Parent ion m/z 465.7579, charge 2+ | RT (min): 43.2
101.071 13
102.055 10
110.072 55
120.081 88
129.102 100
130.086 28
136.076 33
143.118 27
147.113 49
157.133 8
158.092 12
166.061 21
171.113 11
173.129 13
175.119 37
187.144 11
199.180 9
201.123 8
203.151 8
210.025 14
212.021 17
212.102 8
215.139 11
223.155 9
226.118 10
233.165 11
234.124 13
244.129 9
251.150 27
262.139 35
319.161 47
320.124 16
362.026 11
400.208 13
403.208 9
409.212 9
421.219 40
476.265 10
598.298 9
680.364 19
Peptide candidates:
  IHTLFGDK | 75%
  LHTLFGDK | 20%
These differ only by I and L, which have the same mass.
Measured neutral mass: 929.501 Da
Annotated peaks for the first candidate:
* 129.102 = y1-H2O
* 120.081 = imm F
* 110.072 = imm H
* 147.113 = y1
* 319.161 = y3
* 262.139 = y2
* 130.086 = y1-NH3
* 251.150 = b2
* 680.364 = y6
* 320.124 = int(FGD)
* 400.208 = y7-H2O^2+
* 215.139 = int(TL)
* 187.144 = int(TL-CO)
* 244.129 = y2-H2O
* 409.212 = y7^2+
* 223.155 = a2

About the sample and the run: The sample material stems from Sus scrofa domesticus. Experimental condition: strain: primary endometrial cells; material: extracellular vesicles from cell culture medium; medium: DMEM without fetal bovine serum. Proteins were digested with trypsin. Instrument of acquisition: Q Exactive.